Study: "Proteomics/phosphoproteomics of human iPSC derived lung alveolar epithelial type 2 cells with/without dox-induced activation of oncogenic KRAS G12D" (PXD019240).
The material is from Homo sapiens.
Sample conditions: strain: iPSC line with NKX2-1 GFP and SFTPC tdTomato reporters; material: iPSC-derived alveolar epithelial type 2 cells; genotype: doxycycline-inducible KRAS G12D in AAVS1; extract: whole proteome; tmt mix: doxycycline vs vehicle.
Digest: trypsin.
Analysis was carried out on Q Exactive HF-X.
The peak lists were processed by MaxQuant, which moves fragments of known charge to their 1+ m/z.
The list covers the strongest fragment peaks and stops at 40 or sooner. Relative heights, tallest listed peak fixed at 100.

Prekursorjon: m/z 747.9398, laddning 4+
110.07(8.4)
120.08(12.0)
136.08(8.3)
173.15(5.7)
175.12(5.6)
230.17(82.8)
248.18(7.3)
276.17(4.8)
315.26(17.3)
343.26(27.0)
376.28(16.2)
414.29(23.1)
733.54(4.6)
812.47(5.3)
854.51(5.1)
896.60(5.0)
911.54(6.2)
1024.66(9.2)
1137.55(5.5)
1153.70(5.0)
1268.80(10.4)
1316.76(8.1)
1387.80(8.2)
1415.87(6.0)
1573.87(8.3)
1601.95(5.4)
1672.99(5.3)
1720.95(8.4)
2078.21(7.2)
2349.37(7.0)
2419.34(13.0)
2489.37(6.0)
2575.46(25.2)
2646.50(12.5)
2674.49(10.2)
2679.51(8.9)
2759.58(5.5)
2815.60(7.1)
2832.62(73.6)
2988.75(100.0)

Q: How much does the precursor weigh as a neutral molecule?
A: M = (m/z − 1.00728) × 4 = 2987.730 Da.

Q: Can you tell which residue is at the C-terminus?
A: Residue: lysine (K).

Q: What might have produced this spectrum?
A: [+229.1629]-IAPETAVK[+229.1629]FWAYEQYK[+229.1629]K[+229.1629]
Probability correct: 0.99
Other possibilities: none

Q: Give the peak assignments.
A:
m/z 120.08: imm. F
m/z 136.08: imm. Y
m/z 230.17: cleaved tag
m/z 315.26: a_1
m/z 343.26: b_1
m/z 376.28: y_1
m/z 414.29: b_2
m/z 733.54: y_2
m/z 812.47: b_6
m/z 896.60: y_3
m/z 911.54: b_7
m/z 1024.66: y_4
m/z 1153.70: y_5
m/z 1268.80: b_8
m/z 1316.76: y_6
m/z 1387.80: y_7
m/z 1415.87: b_9
m/z 1573.87: y_8
m/z 1601.95: b_10
m/z 1672.99: b_11
m/z 1720.95: y_9
m/z 2078.21: y_10
m/z 2349.37: y_13
m/z 2575.46: y_15
m/z 2646.50: y_16
m/z 2988.75: precursor

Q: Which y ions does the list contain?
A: y1, y2, y3, y4, y5, y6, y7, y8, y9, y10, y13, y15 and y16.